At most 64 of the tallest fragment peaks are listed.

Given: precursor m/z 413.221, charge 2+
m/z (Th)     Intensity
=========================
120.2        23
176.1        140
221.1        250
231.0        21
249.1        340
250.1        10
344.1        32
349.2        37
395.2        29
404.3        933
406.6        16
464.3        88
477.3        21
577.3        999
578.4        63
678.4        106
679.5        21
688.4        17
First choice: FTIDTTK
P(correct): 0.99
Alternatives: -
PTMs: none | Molecular formula: C37H60N8O13 | Monoisotopic mass: 824.4280 Da | Cleavages seen: 4 of 6 | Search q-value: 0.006 | Protein: 5'-nucleotidase (SAMN02745229_03951, A0A1M6FPE3) | Residues: 447-453 | Protein's organism: Butyrivibrio fibrisolvens | Precursor neutral mass: 824.427 Da
Matched peaks: 221.1 = a2 | 249.1 = b2 | 344.1 = b3-H2O | 349.2 = y3 | 404.3 = parent-H2O^2+ | 464.3 = y4 | 477.3 = b4 | 577.3 = y5 | 678.4 = y6 | 679.5 = y6 M+1

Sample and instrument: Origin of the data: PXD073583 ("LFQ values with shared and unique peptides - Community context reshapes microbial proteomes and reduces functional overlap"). The sample: medium: YCFA medium. Enzyme used for proteolysis: trypsin. These are CID spectra. Expect fragment mass errors of up to 0.5 m/z.